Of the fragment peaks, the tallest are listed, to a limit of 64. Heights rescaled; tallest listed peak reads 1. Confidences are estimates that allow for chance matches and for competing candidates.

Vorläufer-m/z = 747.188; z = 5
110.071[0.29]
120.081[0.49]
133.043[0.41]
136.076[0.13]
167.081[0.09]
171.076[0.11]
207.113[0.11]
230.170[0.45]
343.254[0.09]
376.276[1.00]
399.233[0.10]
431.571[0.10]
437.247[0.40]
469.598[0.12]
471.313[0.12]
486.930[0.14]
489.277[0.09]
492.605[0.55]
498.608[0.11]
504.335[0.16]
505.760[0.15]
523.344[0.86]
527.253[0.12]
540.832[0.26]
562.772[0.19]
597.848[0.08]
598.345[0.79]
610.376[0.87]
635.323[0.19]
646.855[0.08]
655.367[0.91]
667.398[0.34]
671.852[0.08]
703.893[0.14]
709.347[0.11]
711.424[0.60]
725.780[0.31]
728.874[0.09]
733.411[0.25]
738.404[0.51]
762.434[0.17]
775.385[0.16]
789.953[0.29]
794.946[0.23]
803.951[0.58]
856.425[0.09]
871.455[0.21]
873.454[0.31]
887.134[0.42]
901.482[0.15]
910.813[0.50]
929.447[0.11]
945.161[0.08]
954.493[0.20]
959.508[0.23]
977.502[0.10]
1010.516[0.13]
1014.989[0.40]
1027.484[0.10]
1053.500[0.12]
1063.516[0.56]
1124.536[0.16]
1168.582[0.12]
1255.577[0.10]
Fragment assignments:
- 376.276: y1+
- 523.344: y2+
- 610.376: y3+
- 711.424: y4+
- 871.455: y5+
- 1014.989: y15++
- 1063.516: y16++
- 709.347: y16+++
- 343.254: b1+
- 471.313: b2+
- 540.832: b5++
- 598.345: b6++
- 399.233: b6+++
- 655.367: b7++
- 437.247: b7+++
- 703.893: b8++
- 469.598: b8+++
- 498.608: b9+++
- 803.951: b10++
- 887.134: b19+++
- 910.813: b20+++
- 954.493: b21+++
- 646.855: b7-NH3++
- 738.404: b9-H2O++
- 794.946: b10-H2O++
- 110.071: immonium H
- 120.081: immonium F
- 133.043: immonium C(cam)
- 230.170: tag ion
Candidate peptides:
1) [TMT6plex]-LQHK[TMT6plex]DDNPSLPPFERPEAEAMC[Carbamidomethyl]TSFK[TMT6plex] (confidence 99%)
Modified residues: a TMT 6/10/11-plex tag on the N-terminus, a TMT 6/10/11-plex tag on K4, carbamidomethylation on C22 and a TMT 6/10/11-plex tag on K26
Calculated mass: 3730.9056 Da
Intensity explained: 67%
Taxon: Mus musculus
Measured neutral mass: 3730.904 Da
Specificity: one end was not made by the enzyme

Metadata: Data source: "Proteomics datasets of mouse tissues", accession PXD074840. Sample from Mus musculus. Recorded for this sample: strain: C57BL/6N; sex: male and female mixed in TMT set. The proteins had been digested by trypsin. Instrument: Orbitrap Exploris 240, HCD.